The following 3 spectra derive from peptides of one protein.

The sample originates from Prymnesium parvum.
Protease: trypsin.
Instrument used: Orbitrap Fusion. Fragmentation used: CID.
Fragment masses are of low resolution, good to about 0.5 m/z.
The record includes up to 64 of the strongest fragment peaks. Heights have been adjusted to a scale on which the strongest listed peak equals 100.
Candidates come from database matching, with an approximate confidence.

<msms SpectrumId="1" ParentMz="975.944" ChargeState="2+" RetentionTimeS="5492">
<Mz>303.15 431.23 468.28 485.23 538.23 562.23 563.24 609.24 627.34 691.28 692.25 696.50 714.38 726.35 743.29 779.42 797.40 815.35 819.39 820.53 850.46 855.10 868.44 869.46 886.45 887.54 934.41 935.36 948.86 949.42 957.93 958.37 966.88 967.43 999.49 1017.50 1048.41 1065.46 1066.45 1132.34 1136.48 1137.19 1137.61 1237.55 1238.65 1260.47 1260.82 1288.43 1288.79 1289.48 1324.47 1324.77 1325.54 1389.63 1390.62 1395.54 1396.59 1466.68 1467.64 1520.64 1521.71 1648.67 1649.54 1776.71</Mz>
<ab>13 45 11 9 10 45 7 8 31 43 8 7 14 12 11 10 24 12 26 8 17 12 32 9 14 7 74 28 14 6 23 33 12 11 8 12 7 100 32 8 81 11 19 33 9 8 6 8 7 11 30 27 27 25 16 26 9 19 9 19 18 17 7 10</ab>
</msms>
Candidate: EILEAASTAMDQEMQQR
Confidence: near certain
Peak annotations: 303.15 = y_2+, 431.23 = y_3+, 468.28 = b_4-NH3+, 485.23 = b_4+, 538.23 = b_5-H2O+, 562.23 = y_4+, 563.24 = y_4+ 13C, 609.24 = b_6-H2O+, 627.34 = b_6+, 691.28 = y_5+, 692.25 = y_5+ 13C, 696.50 = b_7-H2O+, 714.38 = b_7+, 797.40 = b_8-H2O+, 815.35 = b_8+, 819.39 = y_6+, 820.53 = y_6+ 13C, 855.10 = y_15++, 868.44 = b_9-H2O+, 869.46 = b_9-H2O+ 13C, 886.45 = b_9+, 887.54 = b_9+ 13C, 934.41 = y_7+, 935.36 = y_7+ 13C, 966.88 = p-H2O++, 999.49 = b_10-H2O+, 1017.50 = b_10+, 1048.41 = y_8-NH3+, 1065.46 = y_8+, 1066.45 = y_8+ 13C, 1136.48 = y_9+, 1237.55 = y_10+, 1238.65 = y_10+ 13C, 1260.47 = b_12+, 1324.47 = y_11+, 1389.63 = b_13+, 1390.62 = b_13+ 13C, 1395.54 = y_12+, 1396.59 = y_12+ 13C, 1466.68 = y_13+, 1467.64 = y_13+ 13C, 1520.64 = b_14+, 1521.71 = b_14+ 13C, 1648.67 = b_15+, 1649.54 = b_15+ 13C, 1776.71 = b_16+

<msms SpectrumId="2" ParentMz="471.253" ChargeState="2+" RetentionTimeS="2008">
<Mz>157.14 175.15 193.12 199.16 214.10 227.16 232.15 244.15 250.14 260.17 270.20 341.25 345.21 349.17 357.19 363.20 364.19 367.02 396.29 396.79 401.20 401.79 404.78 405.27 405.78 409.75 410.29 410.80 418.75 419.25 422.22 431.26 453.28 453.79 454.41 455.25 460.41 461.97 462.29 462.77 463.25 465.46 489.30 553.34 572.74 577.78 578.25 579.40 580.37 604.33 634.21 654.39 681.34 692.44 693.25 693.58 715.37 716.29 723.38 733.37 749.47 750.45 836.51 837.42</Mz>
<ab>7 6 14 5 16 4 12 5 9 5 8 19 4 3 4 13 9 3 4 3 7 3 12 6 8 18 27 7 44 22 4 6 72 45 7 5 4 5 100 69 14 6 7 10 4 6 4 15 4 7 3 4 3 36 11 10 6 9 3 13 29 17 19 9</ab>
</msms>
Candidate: LLHSQLGSS
Confidence: near certain
Peak annotations: 175.15 = y_2-H2O+, 193.12 = y_2+, 199.16 = a_2+, 227.16 = b_2+, 232.15 = y_3-H2O+, 250.14 = y_3+, 345.21 = y_4-H2O+, 363.20 = y_4+, 418.75 = b_8++, 462.29 = p-H2O++, 578.25 = y_6+, 579.40 = b_5+, 580.37 = b_5+ 13C, 692.44 = b_6+, 693.25 = b_6+ 13C, 715.37 = y_7+, 749.47 = b_7+, 750.45 = b_7+ 13C, 836.51 = b_8+, 837.42 = b_8+ 13C

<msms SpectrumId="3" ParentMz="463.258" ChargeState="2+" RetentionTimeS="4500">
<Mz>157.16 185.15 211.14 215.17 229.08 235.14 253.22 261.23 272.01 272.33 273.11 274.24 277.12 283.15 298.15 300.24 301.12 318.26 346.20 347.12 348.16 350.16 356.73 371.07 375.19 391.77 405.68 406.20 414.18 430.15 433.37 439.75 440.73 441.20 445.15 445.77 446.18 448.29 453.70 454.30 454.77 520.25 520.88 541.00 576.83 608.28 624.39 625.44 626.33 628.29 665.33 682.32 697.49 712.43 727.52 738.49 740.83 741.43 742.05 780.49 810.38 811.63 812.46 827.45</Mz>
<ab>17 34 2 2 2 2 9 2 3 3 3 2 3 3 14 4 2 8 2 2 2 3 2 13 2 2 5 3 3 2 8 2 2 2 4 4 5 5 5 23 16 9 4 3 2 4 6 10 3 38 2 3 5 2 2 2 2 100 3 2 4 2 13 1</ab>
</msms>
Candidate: LALYFGNK
Confidence: near certain
Peak annotations: 157.16 = a_2+, 185.15 = b_2+, 261.23 = y_2+, 298.15 = b_3+, 300.24 = y_3-H2O+, 318.26 = y_3+, 371.07 = y_6++, 433.37 = a_4+, 448.29 = y_4-NH3+, 454.30 = p-H2O++, 608.28 = b_5+, 628.29 = y_5+, 741.43 = y_6+, 812.46 = y_7+

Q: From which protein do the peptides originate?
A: AP-2 complex subunit alpha (AB1Y20_018415, A0AB34JRK4).

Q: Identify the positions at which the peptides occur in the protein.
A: EILEAASTAMDQEMQQR (553-569), LALYFGNK (782-789), LLHSQLGSS (979-987).

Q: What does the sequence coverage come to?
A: 3% of the sequence (34 out of 987 residues).